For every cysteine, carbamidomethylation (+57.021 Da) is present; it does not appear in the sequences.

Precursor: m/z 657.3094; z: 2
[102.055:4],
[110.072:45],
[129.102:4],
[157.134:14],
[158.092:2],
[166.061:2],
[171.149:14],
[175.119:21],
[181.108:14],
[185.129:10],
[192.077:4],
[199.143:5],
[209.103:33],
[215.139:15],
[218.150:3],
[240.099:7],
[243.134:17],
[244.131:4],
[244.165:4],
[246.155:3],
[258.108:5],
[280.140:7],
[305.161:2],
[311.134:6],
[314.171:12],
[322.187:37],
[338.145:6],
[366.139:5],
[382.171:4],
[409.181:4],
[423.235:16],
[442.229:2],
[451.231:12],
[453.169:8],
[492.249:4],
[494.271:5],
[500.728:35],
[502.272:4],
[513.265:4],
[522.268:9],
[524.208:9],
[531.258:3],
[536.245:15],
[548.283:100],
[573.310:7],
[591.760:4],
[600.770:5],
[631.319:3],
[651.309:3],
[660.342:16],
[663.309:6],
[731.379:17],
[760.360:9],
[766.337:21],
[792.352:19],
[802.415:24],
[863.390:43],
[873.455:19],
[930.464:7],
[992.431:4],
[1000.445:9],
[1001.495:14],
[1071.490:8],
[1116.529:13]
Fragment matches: 102.055 imm(E) | 110.072 imm(H) | 158.092 y1-NH3+ | 175.119 y1+ | 181.108 internal AH-CO | 209.103 internal AH | 215.139 a2+ | 243.134 b2+ | 280.140 internal AHA | 305.161 y2-NH3+ | 314.171 b3+ | 322.187 y2+ | 338.145 internal EAH | 409.181 internal EAHA | 423.235 a4+ | 451.231 b4+ | 453.169 internal HAED | 494.271 a5+ | 500.728 y8++ | 522.268 b5+ | 531.258 y4-NH3+ | 536.245 y9++ | 548.283 y4+ | 591.760 y10-H2O++ | 600.770 y10++ | 651.309 b6+ | 663.309 y5+ | 766.337 b7+ | 792.352 y6+ | 863.390 b8+ | 992.431 b9+ | 1000.445 y8+ | 1071.490 y9+
Possible sequences:
- LEAHAEDPEFR - 0.99
Monoisotopic mass: 1312.6048 Da | Bonds covered: 10 of 10 | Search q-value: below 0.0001 | Protein: Alpha-1,4 glucan phosphorylase (glgP, Q1D055) | Protein positions: 522-532 | Neutral mass: 1312.604 Da | Order not shown by the fragments: none
Looks chimeric with: VVDAGIEQGEAAR [z=2] - 199.143 b2+ | 246.155 y2+ | 442.229 b5+ | 631.319 y6+ | 760.360 y7+ | 930.464 y9+ | 1001.495 y10+ | 1116.529 y11+

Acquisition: The material is from Myxococcus xanthus DK 1622. The sample: strain: DK1622 derivative. Protein digestion was performed with trypsin. The experiment used Q Exactive as its mass spectrometer.